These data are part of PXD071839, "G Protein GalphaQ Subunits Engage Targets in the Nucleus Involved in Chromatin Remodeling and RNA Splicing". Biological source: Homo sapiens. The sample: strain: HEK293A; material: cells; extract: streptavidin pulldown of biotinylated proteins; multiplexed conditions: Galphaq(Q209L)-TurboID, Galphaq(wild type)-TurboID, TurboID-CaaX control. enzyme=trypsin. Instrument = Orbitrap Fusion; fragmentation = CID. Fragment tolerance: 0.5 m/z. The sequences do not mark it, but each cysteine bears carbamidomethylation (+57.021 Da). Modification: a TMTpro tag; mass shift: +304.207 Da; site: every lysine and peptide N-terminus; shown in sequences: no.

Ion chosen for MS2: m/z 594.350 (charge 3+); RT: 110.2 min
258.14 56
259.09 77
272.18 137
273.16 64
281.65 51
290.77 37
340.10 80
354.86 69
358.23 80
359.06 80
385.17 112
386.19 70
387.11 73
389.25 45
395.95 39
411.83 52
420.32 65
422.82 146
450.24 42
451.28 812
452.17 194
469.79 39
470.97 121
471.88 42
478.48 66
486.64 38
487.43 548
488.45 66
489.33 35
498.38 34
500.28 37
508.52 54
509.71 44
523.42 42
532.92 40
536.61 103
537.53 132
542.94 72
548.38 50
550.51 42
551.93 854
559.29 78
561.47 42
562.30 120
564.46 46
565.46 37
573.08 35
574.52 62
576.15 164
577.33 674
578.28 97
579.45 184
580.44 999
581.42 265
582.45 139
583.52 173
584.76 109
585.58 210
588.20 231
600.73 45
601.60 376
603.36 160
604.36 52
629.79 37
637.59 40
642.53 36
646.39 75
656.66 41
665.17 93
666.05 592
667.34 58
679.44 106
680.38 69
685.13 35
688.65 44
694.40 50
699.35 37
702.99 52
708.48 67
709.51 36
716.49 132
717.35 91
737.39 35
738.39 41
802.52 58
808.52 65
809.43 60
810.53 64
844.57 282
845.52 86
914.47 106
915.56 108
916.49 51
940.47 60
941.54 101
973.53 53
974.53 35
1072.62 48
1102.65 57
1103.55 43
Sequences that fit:
* VAQLQEEVEK [0.99]
Modifications: only the fixed ones; Monoisotopic mass: 1780.0228 Da; Explained intensity: 49%; Bonds covered: 7 of 9; Source protein: Pericentrin (PCNT, O95613); Position in protein: 1578-1587; Organism: Homo sapiens; Neutral mass: 1780.028 Da; Order taken from the database: V1-Q3
Peak assignments: b5^2 422.82, y1 451.28, y1 iso1 452.17, b6^2 487.43, b7^2 551.93, y2-H2O 562.30, y2 580.44, y2 iso1 581.42, b8^2 601.60, b3 603.36, b3 iso1 604.36, b9^2 666.05, y3 679.44, b4 716.49, y4 808.52, b5 844.57, b5 iso1 845.52, b6 973.53, b6 iso1 974.53, b7 1102.65, b7 iso1 1103.55